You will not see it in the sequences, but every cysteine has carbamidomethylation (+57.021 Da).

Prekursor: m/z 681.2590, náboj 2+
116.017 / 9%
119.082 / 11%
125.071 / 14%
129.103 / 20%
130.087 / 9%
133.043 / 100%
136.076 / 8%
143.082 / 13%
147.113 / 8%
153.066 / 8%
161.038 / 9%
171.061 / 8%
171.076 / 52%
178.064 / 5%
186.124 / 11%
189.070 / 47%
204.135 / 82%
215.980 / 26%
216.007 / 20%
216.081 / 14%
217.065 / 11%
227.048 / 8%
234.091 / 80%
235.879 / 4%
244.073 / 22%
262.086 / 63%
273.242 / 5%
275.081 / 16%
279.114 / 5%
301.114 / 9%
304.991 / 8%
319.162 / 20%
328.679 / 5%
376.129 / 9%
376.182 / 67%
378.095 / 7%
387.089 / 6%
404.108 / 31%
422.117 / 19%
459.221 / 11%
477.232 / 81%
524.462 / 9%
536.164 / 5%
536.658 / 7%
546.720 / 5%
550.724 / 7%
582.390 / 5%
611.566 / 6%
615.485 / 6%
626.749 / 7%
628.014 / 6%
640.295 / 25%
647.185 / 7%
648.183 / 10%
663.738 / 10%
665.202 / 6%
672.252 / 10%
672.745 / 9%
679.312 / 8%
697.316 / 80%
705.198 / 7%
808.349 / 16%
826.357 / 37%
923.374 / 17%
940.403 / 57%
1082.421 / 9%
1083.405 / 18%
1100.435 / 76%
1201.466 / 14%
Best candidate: CTCNEGYTGDGK
Chance of being right: 99%
PTMs: only the fixed ones
Formula: C52H80N16O23S2
Calculated monoisotopic mass: 1360.5024 Da
Matched intensity: 74%
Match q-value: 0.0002
Annotation: 129.103 y_1-H2O+; 130.087 y_1-NH3+; 133.043 a_1+; 136.076 immonium Y; 147.113 y_1+; 186.124 y_2-H2O+; 204.135 y_2+; 234.091 a_2+; 244.073 b_2-H2O+; 262.086 b_2+; 275.081 int CN; 301.114 int NEG; 319.162 y_3+; 376.129 int TCN; 376.182 y_4+; 404.108 b_3-H2O+; 422.117 b_3+; 459.221 y_5-H2O+; 477.232 y_5+; 536.164 b_4+; 550.724 y_10++; 640.295 y_6+; 647.185 b_5-H2O+; 648.183 b_5-NH3+; 665.202 b_5+; 672.252 prec-H2O++; 672.745 prec-NH3++; 679.312 y_7-H2O+; 697.316 y_7+; 705.198 b_6-NH3+; 808.349 y_8-H2O+; 826.357 y_8+; 923.374 y_9-NH3+; 940.403 y_9+; 1082.421 y_10-H2O+; 1083.405 y_10-NH3+; 1100.435 y_10+

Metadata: Proteolysis: trypsin. Fragment spectra were generated by HCD and measured on Q Exactive HF-X.